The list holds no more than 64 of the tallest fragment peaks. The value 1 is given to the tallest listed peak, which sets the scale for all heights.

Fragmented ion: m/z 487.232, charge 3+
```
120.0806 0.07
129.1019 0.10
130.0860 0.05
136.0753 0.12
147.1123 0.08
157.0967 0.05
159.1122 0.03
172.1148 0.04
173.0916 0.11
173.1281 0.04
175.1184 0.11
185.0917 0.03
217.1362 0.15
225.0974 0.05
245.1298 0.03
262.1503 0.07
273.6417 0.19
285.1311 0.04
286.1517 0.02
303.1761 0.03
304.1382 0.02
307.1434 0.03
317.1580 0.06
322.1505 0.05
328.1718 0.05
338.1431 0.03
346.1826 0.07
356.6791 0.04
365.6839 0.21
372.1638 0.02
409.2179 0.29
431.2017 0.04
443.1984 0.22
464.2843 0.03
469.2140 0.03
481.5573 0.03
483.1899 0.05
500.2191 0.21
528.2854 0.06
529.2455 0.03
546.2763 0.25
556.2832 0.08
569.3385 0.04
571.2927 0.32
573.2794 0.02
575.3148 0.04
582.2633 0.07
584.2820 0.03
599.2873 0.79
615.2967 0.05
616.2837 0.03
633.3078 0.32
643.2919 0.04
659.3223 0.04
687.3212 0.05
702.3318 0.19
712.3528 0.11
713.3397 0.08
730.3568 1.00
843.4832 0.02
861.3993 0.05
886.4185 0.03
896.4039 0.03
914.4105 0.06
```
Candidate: [+43.0058]-QRN[+0.9840]GVMPSHFSR
Reliability: firm, 99%
Close rivals: none in contention
Modifications: carbamylation on the N-terminus and deamidation on N3; Calculated mass: 1458.6786 Da; Matched intensity: 78%; Protein's organism: Homo sapiens; Precursor neutral mass: 1458.674 Da; Stretches of unproven order: Q1-R2
Ions assigned: 730.3568 [y6]; 599.2873 [b5]; 571.2927 [a5]; 633.3078 [y5]; 409.2179 [y3]; 546.2763 [y4]; 443.1984 [b3]; 365.6839 [y6^2]; 500.2191 [b4]; 273.6417 [y4^2]; 175.1184 [y1]; 712.3528 [y6-H2O]; 129.1019 [internal GV-CO]; 713.3397 [y6-NH3]; 120.0806 [Imm-F]; 262.1503 [y2]; 582.2633 [b5-NH3]; 914.4105 [b8]; 317.1580 [y5^2]; 328.1718 [b2]; 861.3993 [y7]; 483.1899 [b4-NH3]; 225.0974 [internal SH]; 322.1505 [internal PSH]; 157.0967 [internal GV]; 615.2967 [y5-H2O]; 431.2017 [y7^2]; 643.2919 [b11^2]; 285.1311 [internal HF]; 356.6791 [y6-H2O^2]; 469.2140 [internal PSHF]; 896.4039 [b8-H2O]; 616.2837 [y5-NH3]; 529.2455 [y4-NH3]; 886.4185 [a8]; 185.0917 [internal PS]; 481.5573 [parent-NH3^3]; 372.1638 [internal SHF]; 304.1382 [internal PSH-H2O]

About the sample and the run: This one is from Homo sapiens. HEK293 protein digest; peptides focused on 7 cm IPG strips (pH 3-10 linear or other gradients), strips cut into pieces, peptides eluted and analysed by LC-MS/MS on a Q Exactive. Sample details: run type: fraction series; strain: HEK293; material: cells; dose: 1 mg peptide; fraction: 06. For digestion, trypsin was used. Fragmented using HCD.